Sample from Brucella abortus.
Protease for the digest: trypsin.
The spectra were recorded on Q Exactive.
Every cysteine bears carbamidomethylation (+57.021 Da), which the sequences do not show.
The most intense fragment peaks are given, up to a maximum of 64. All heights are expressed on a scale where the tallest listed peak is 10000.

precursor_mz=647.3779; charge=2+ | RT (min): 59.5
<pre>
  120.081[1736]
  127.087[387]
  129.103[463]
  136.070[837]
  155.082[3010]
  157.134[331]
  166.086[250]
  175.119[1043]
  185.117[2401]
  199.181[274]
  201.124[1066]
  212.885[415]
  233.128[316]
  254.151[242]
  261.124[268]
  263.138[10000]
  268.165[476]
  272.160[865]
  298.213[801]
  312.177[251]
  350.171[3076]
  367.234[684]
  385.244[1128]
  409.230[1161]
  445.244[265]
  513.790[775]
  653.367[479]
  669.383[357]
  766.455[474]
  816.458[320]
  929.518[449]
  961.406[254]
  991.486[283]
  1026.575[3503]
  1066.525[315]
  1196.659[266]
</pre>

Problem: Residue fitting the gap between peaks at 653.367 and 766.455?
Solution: A difference of 113.088 is observed; it matches leucine or isoleucine (L/I), residue mass 113.084.

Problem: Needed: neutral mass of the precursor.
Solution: 1292.741 Da, calculated as (m/z − 1.00728) × 2.

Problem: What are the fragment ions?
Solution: y8 1026.575, b2 155.082, y1 175.119, y8 2+ 513.790, y5 653.367, b3 268.165, y6 766.455, y7 929.518, a2 127.087, y2 312.177

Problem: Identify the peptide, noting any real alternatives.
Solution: PGLPYLDIIHR, 90%

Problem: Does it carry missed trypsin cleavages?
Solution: It has none.

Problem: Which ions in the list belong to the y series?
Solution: y1, y2, y5, y6, y7 and y8.